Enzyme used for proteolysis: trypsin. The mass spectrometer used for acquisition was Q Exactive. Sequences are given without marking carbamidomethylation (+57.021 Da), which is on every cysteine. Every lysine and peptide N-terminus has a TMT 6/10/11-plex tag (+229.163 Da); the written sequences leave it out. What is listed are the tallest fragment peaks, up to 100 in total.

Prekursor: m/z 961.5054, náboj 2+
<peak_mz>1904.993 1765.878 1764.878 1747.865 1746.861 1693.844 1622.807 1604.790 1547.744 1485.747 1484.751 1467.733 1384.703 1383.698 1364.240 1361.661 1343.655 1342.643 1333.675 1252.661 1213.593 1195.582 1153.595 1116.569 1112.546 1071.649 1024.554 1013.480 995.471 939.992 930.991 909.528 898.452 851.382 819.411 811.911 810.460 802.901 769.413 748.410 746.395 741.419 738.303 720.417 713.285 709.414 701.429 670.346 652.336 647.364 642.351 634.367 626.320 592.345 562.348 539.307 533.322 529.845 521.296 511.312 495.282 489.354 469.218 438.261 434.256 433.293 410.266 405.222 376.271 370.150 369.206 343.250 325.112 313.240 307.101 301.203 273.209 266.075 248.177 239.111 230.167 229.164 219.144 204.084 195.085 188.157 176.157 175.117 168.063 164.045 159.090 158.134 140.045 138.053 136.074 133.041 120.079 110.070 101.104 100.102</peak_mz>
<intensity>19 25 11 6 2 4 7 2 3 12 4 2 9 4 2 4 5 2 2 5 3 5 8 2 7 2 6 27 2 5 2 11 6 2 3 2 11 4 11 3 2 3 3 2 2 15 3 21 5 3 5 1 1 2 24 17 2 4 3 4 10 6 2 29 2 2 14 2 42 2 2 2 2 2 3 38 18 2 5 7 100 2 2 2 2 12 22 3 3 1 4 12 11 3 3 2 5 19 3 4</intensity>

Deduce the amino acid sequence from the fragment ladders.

The precursor appears at m/z 961.5054 with charge 2+; its neutral mass is 1920.996 Da.

We read the y series from the C-terminus, starting from water plus a proton (19.018):
y1 376.271: +357.253 = K(+229.16)
y2 562.348: +186.077 = W
y3 709.414: +147.066 = F
y4 810.460: +101.046 = T
y5 909.528: +99.068 = V
y6 1024.554: +115.026 = D
y7 1153.595: +129.041 = E
y8 1252.661: +99.066 = V
y9 1383.698: +131.037 = M
y10 1484.751: +101.053 = T
What is left from the last y ion to MH+: 437.25 = a gap (could be A + H, after taking off the terminal +229.16, in either order)

b ions read from the N-terminal end; the starting point is a proton (1.007):
b1 301.203: +300.196 = A with the terminal +229.16
b2 438.261: +137.058 = H
b3 539.307: +101.046 = T
b4 670.346: +131.039 = M
b5 769.413: +99.067 = V
b6 898.452: +129.039 = E
b7 1013.480: +115.028 = D
b8 1112.546: +99.066 = V
b9 1213.593: +101.047 = T
The whole peptide (MH+ - H2O) lies 690.40 above the last b ion, matching a gap of unknown composition

The spectrum matches AHTMVEDVTFWK, whose calculated mass is 1921.017 Da.

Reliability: good
Interpreted peaks: [(376.271, "y1"), (562.348, "y2"), (709.414, "y3"), (810.460, "y4"), (909.528, "y5"), (1024.554, "y6"), (1153.595, "y7"), (1252.661, "y8"), (1383.698, "y9"), (1484.751, "y10"), (301.203, "b1"), (438.261, "b2"), (539.307, "b3"), (670.346, "b4"), (769.413, "b5"), (898.452, "b6"), (1013.480, "b7"), (1112.546, "b8"), (1213.593, "b9"), (1467.733, "y10-NH3"), (1604.790, "y11-NH3"), (521.296, "b3-H2O"), (652.336, "b4-H2O"), (995.471, "b7-H2O"), (1195.582, "b9-H2O"), (1342.643, "b10-H2O"), (273.209, "a1"), (410.266, "a2"), (511.312, "a3"), (642.351, "a4"), (741.419, "a5"), (239.111, "int. HT"), (370.150, "int. HTM"), (469.218, "int. HTMV"), (110.070, "imm H"), (120.079, "imm F"), (159.090, "imm W"), (230.167, "intact tag")]